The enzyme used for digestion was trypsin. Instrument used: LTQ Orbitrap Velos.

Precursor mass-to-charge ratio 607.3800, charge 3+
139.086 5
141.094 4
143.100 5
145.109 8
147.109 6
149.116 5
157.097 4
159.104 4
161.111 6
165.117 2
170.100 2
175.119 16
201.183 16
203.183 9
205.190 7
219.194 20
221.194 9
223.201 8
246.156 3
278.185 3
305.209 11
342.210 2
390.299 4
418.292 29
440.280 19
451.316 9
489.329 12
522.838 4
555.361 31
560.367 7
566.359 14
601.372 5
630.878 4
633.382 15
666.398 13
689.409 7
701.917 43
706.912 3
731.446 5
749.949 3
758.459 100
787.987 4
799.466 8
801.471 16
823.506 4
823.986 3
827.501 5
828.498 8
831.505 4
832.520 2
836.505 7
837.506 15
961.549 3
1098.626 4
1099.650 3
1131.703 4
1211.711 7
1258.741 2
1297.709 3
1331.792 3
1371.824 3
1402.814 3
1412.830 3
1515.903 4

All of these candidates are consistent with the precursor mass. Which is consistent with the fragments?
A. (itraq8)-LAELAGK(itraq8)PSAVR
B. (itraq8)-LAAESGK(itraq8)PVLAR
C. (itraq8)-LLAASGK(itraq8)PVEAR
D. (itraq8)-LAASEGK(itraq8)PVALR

B, (itraq8)-LAAESGK(itraq8)PVLAR.

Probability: 99%
Annotation:
- 701.917: y(11) 2+
- 555.361: y(5)
- 418.292: b(1)
- 175.119: y(1)
- 633.382: b(7) 2+
- 566.359: y(8) 2+
- 666.398: y(10) 2+
- 489.329: b(2)
- 305.209: cleaved tag
- 560.367: b(3)
- 689.409: b(4)
- 731.446: b(9) 2+
- 601.372: prec-H2O 3+
- 522.838: y(7) 2+
- 1131.703: y(8)
- 787.987: b(10) 2+
- 390.299: a(1)
- 630.878: y(9) 2+
- 823.506: b(11) 2+
- 246.156: y(2)
- 278.185: y(5) 2+
- 1402.814: y(11)
- 1331.792: y(10)
- 342.210: y(3)-NH3